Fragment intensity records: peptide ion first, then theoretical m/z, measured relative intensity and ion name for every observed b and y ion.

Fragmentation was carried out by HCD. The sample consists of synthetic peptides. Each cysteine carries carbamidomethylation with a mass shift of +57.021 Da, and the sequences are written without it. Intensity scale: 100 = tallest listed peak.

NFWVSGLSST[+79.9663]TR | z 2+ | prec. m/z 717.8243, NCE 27
175.119 6 y1
262.119 31 b2
276.167 14 y2
448.198 79 b3
544.213 3 y4
547.266 13 b4
587.269 15 y10^2+
631.245 22 y5
634.298 8 b5
744.329 8 y6
801.350 29 y7
804.404 4 b7
888.382 100 y8
987.451 57 y9
1173.530 37 y10

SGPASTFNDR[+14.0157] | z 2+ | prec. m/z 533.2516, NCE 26
145.061 2 b2
189.135 5 y1
242.114 19 b3
304.162 1 y2
313.151 14 b4
400.183 4 b5
418.204 6 y3
461.225 100 y8^2+
489.736 10 y9^2+
501.230 1 b6
565.273 17 y4
648.299 1 b7
666.321 31 y5
753.353 55 y6
824.390 16 y7
921.442 4 y8

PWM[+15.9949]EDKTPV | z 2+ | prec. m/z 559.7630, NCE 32
118.086 1 y1
215.139 100 y2
284.139 11 b2
316.187 8 y3
431.175 7 b3
501.223 3 b8^2+
511.237 4 y8^2+
559.309 5 y5
675.244 9 b5
688.351 2 y6
803.339 10 b6
835.387 7 y7
904.387 14 b7
1021.466 2 y8

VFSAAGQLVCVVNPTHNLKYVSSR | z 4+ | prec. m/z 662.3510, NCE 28
175.119 14 y1
247.144 45 b2
334.176 12 b3
349.183 3 y3
370.208 7 y6^2+
405.213 5 b4
448.251 7 y4
476.250 9 b5
533.272 3 b6
552.301 7 y9^2+
611.315 14 y5
624.996 9 y16^3+
651.352 34 y11^2+
661.330 10 b7
662.691 69 y17^3+
708.373 34 y12^2+
724.385 22 y19^3+
739.410 3 y6
748.064 29 y20^3+
757.907 38 y13^2+
771.743 21 y21^3+
774.414 3 b8
795.751 5 b22^3+
800.753 50 y22^3+
807.442 29 y14^2+
840.930 3 b16^2+
849.776 9 y23^3+
852.494 3 y7
873.483 7 b9
887.457 100 y15^2+
936.991 57 y16^2+
954.493 5 b18^2+
966.537 3 y8
993.533 36 y17^2+
1057.562 3 y18^2+
1086.073 10 y19^2+
1121.592 10 y20^2+
1301.696 3 y11

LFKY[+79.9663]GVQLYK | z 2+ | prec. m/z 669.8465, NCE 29
147.113 27 y1
261.160 10 b2
310.176 50 y2
389.255 3 b3
423.260 19 y3
458.720 9 b7^2+
515.262 5 b8^2+
539.770 100 y8^2+
551.319 10 y4
596.794 2 b9^2+
613.305 75 y9^2+
632.284 14 b4
650.387 3 y5
689.306 3 b5
707.409 16 y6
788.374 10 b6
916.433 21 b7
950.438 45 y7
1029.517 20 b8
1078.533 35 y8
1192.580 10 b9
1225.602 4 y9

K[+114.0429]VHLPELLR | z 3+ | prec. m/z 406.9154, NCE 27
175.119 6 y1
240.140 6 b3^2+
288.203 8 y2
296.682 2 b4^2+
314.195 76 y5^2+
342.214 3 b2
370.737 6 y6^2+
401.287 20 y3
409.730 1 b6^2+
439.266 20 y7^2+
479.272 24 b3
488.801 6 y8^2+
530.330 19 y4
592.357 5 b4
627.382 100 y5
740.466 12 y6
877.525 8 y7
976.594 1 y8